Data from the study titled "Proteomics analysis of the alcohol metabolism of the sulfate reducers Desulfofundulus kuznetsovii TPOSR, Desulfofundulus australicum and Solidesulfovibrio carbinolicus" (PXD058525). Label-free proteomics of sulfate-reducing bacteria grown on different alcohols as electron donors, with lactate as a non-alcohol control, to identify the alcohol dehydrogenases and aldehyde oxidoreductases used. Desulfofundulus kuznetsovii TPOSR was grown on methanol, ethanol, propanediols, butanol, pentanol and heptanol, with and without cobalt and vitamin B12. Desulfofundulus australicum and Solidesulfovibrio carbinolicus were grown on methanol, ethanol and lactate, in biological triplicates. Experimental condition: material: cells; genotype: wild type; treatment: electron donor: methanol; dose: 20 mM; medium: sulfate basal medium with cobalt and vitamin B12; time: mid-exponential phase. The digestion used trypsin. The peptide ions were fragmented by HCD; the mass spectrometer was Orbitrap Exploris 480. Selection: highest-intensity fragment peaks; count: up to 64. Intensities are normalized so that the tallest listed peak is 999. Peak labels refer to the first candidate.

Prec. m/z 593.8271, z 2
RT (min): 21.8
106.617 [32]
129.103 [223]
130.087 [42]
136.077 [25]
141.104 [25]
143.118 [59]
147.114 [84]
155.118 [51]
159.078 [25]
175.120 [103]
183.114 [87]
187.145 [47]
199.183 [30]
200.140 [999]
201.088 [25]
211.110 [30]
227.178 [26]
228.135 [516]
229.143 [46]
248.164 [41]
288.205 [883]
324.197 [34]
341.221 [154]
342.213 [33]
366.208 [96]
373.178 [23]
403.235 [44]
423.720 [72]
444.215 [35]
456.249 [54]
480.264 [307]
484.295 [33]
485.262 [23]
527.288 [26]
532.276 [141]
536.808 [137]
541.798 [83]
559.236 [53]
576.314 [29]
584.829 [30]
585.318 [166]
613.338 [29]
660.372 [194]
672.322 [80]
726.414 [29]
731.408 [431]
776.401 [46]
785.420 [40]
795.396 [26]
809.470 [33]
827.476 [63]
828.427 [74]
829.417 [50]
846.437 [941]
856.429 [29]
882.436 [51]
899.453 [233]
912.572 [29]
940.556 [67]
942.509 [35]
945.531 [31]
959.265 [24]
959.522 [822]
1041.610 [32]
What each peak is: 175.120 = y1 +R | 288.205 = y2 +L | 403.235 = y3 +D | 532.276 = y4 +E | 660.372 = y5 +K | 731.408 = y6 +A | 366.208 = y6++ | 846.437 = y7 +D | 423.720 = y7++ | 959.522 = y8 +L | 480.264 = y8++ | 536.808 = y9++ +L | 228.135 = b2 +NL | 341.221 = b3 +L | 456.249 = b4 +D | 527.288 = b5 +A | 899.453 = b8 +KED | 828.427 = y7-H2O | 829.417 = y7-NH3 | 211.110 = b2-NH3 | 324.197 = b3-NH3 | 200.140 = a2 | 584.829 = p-H2O++ | 585.318 = p-NH3++ | 199.183 = internal LL-CO | 227.178 = internal LL | 444.215 = internal DAKE
Top hit: NLLDAKEDLR
Certainty: very high, 99%
PTMs: none; Chemical formula: C50H87N15O18; Intensity explained: 79%; Backbone bonds with an ion: 9 of 9; Order not shown by the fragments: none